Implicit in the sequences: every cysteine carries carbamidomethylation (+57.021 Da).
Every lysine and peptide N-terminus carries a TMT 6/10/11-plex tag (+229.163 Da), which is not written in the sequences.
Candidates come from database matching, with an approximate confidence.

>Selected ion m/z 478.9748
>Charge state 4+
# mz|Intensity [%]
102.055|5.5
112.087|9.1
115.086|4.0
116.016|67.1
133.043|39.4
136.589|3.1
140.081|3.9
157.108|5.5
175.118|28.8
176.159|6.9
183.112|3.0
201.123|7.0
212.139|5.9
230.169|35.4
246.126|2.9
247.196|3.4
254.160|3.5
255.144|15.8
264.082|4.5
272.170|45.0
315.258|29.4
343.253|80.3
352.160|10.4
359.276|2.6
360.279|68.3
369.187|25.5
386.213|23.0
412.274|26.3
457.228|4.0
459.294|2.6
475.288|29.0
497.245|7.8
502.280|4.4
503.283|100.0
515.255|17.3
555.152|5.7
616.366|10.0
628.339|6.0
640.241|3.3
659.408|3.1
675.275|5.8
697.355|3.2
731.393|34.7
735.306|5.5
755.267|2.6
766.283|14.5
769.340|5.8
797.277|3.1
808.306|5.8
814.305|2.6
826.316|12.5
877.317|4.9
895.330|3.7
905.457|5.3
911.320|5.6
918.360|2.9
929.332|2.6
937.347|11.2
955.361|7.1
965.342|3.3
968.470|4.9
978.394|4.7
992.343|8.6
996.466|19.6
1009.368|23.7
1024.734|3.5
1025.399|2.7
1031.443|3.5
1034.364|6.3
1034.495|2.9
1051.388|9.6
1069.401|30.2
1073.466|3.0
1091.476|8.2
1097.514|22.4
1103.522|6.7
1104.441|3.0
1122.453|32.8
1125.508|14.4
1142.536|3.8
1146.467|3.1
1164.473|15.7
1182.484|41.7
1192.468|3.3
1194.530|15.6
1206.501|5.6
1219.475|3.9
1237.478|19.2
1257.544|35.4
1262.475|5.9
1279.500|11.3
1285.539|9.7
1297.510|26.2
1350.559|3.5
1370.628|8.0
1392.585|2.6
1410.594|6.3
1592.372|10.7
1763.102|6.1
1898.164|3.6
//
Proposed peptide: LCLDINECLENPR with a calcium ion in place of two protons (+37.947 Da) (unlocalised), fairly high, 90%
Protein match: Uncharacterized protein (NEMVEDRAFT_v1g11770, A7SBY8)
Position in protein: 393-405
Precursor neutral mass: 1911.870 Da
Peaks accounted for:
- imm E, 102.06
- imm R-NH3, 112.09
- imm C(cam), 133.04
- y_2²⁺, 136.59
- y_1-H2O, 157.11
- y_1, 175.12
- tag ion, 230.17
- y_2-H2O, 254.16
- y_2-NH3, 255.14
- y_2, 272.17
- a_1, 315.26
- b_1, 343.25
- y_3-NH3, 369.19
- y_3, 386.21
- a_2, 475.29
- y_4-H2O, 497.25
- b_2, 503.28
- y_4, 515.26
- internal-INE(+37.95)C, 555.15
- b_3, 616.37
- y_5, 628.34
- b_4, 731.39
- y_7-H2O, 937.35
- y_7, 955.36
- y_8-H2O, 1051.39
- y_8, 1069.40
- a_7, 1097.51
- b_7, 1125.51
- y_9-H2O, 1164.47
- y_9, 1182.48
- a_8, 1257.54
- y_10-H2O, 1279.50
- b_8, 1285.54
- y_10, 1297.51
- y_11-H2O, 1392.59
- y_11, 1410.59

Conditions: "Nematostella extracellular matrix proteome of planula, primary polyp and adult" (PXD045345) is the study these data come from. Organism: Nematostella vectensis. Sample details: material: decellularized mesoglea (extracellular matrix). Protein digestion was performed with trypsin. The instrument in this experiment was Q Exactive.